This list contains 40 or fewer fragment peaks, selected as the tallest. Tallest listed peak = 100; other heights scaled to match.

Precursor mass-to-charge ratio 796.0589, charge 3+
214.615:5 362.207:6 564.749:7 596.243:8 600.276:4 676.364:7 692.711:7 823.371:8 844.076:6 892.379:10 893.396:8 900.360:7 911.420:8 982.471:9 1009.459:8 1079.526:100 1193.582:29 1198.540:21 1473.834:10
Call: (cam)-AHDSQINSVAINPSGEYIATGGK - 0.15 or AH(cam)DSQINSVAINPSGEYIATGGK - 0.15 or AHD(cam)SQINSVAINPSGEYIATGGK - 0.10
Positional isomers that this scan does not fully resolve.
Precursor neutral mass: 2385.155 Da
Peak identities for the leading candidate: 362.21 (y4); 596.24 (b5); 823.37 (b7); 892.38 (b8-H2O); 982.47 (y10); 1009.46 (b9); 1079.53 (y11); 1193.58 (b11)

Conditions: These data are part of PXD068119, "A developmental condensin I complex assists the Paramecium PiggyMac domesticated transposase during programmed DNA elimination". The sample was taken from Paramecium tetraurelia. Cleavage enzyme: trypsin. Measurements were performed with timsTOF Pro 2 as the instrument.